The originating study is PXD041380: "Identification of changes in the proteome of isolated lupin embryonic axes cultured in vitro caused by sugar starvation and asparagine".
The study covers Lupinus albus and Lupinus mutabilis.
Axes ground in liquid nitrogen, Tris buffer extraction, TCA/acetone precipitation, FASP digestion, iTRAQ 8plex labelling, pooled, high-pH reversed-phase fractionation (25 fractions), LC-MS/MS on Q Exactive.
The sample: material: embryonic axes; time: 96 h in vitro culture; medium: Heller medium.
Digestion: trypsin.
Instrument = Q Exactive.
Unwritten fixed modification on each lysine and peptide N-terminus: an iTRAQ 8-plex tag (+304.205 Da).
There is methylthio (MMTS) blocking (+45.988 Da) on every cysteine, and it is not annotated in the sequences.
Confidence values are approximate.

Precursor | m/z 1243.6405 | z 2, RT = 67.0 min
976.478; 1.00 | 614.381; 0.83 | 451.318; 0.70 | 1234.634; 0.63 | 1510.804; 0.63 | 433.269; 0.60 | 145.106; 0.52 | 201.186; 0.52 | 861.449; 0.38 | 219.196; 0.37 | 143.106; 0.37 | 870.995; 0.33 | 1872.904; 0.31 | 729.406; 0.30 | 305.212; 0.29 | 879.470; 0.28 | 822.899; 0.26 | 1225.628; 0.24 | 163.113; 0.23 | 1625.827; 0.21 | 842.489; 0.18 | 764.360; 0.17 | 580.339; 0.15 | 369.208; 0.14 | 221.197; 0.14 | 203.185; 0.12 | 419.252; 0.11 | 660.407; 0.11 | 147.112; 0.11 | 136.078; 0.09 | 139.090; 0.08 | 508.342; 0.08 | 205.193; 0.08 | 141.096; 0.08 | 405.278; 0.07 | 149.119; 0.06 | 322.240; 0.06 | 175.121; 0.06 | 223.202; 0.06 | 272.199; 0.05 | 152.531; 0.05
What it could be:
* QFGSHN[+0.9840]GGPETQVIDYK: 99%
Mods: deamidation on N6
Elemental formula: C96[13C]14H168N28[15N]2O35
Calculated monoisotopic mass: 2485.2699 Da
Share of listed intensity explained: 62%
Measured neutral mass: 2485.266 Da
Residues whose order the peaks leave open: G3-H5, G7-V13
Fragment ions:
immonium Y	136.078
intact tag	305.212
a1	405.278
b1	433.269
y1	451.318
b2	580.339
y2	614.381
y3	729.406
b12-H2O++	764.360
b13++	822.899
y4	842.489
b5	861.449
b6	976.478
p-H2O++	1234.634
y11	1510.804
y12	1625.827
b15	1872.904